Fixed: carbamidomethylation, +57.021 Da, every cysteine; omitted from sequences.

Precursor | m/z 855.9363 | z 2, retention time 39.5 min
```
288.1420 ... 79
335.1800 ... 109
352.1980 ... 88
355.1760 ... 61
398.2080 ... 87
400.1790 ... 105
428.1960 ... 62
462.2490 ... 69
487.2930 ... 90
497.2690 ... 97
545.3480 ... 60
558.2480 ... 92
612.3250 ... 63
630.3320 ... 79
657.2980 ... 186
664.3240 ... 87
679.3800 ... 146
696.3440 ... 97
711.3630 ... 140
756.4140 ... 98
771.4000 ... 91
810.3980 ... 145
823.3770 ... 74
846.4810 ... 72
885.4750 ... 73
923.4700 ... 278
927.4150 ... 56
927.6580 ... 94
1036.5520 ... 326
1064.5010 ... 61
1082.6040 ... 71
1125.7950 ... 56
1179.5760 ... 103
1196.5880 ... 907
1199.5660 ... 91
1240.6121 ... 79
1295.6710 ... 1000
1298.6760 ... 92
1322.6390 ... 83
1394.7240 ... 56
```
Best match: GTASVVCLLNNFYPR - 0.99
PTMs: only the fixed ones | Chemical formula: C76H119N21O22S | Calculated monoisotopic mass: 1709.8559 Da | Mass error: +1.2 ppm | Intensity explained: 59% | Precursor neutral mass: 1709.858 Da | Residues the ladder does not order: G1-S4, N11-R15
Explained peaks:
| m/z | ion |
|---|---|
| 398.21 | b5-H2O |
| 462.25 | y7++ |
| 497.27 | b6-H2O |
| 657.30 | b7-H2O |
| 696.34 | y5 |
| 810.40 | y6 |
| 923.47 | y7 |
| 1036.55 | y8 |
| 1179.58 | y9-NH3 |
| 1196.59 | y9 |
| 1295.67 | y10 |
| 1394.72 | y11 |

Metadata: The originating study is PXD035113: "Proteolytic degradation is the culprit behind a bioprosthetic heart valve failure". The sample was sourced from Homo sapiens. Enzymatic digestion was performed using trypsin. Instrument = maXis.